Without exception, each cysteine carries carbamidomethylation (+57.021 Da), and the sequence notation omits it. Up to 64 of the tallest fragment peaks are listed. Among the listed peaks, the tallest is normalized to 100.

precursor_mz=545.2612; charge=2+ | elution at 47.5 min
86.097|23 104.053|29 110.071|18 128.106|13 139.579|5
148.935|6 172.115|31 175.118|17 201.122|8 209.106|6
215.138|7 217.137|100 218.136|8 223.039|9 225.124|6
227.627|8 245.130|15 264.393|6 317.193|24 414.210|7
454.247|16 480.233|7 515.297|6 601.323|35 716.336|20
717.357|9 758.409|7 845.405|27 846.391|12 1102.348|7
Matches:
* MLEDFHAAR (0.99)
Elemental formula: C47H72N14O14S; Precursor mass error: +0.5 ppm; Share of listed intensity explained: 68%; Bonds covered: 6 of 8; Protein match: UPF0371 protein SPD_0310 (SPD_0310, Q04MC1); Taxon: Streptococcus pneumoniae; Observed mass: 1088.508 Da; Order taken from the database: M1-L2
Fragment matches:
86.097 immonium L/I
104.053 immonium M
110.071 immonium H
175.118 y1
217.137 a2
227.627 y4^2
245.130 b2
317.193 y3
454.247 y4
601.323 y5
716.336 y6
845.405 y7

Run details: The study covers Streptococcus pneumoniae TIGR4 and Streptococcus pneumoniae D39. Sample conditions: strain: D39; genotype: wild type; material: cell lysate; extract: size-exclusion fractions 4-5, >10 kDa, SDS-PAGE band. The peptides result from digestion with trypsin. Data acquired on Q Exactive HF.